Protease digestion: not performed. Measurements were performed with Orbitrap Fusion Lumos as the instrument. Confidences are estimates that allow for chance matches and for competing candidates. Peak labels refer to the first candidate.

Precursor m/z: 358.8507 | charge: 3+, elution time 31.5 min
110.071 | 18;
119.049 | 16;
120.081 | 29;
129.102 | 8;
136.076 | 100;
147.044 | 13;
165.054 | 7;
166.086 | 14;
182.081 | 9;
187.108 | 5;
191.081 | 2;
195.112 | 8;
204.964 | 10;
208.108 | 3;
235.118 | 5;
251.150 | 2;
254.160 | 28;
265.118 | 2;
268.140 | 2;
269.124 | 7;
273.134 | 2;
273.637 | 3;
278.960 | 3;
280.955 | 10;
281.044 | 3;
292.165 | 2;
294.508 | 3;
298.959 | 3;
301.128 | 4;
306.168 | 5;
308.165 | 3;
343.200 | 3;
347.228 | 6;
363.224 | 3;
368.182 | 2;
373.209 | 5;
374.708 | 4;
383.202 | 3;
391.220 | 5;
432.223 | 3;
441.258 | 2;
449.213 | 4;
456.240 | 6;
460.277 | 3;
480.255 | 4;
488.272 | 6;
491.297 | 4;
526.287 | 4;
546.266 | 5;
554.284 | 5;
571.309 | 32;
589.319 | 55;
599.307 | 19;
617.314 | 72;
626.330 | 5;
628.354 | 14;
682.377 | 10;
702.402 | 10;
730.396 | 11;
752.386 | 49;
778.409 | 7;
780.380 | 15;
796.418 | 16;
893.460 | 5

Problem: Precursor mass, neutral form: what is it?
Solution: A neutral mass of 1073.530 Da follows from (m/z − 1.00728) × 3.

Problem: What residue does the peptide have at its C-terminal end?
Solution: Residue: tyrosine (Y).

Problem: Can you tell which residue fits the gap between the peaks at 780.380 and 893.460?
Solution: That is a gap of 113.080, so it matches leucine or isoleucine (L/I) (residue mass 113.084).

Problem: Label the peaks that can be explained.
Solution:
182.081: y1
432.223: y3
626.330: y5
456.240: y7 2+
449.213: b3
546.266: b4
273.637: b4 2+
780.380: b6
893.460: b7
383.202: y6-NH3 2+
265.118: a2
752.386: a6
480.255: internal-ERPP
488.272: internal-RPPH
110.071: immonium H
136.076: immonium Y

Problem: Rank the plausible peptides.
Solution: YERPPHLY 99%

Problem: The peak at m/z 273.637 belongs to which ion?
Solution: The signal at m/z 273.637 corresponds to b4 2+, namely the first 4 residues (YERP), charge 2+.

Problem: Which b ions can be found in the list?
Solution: b3, b4, b6 and b7.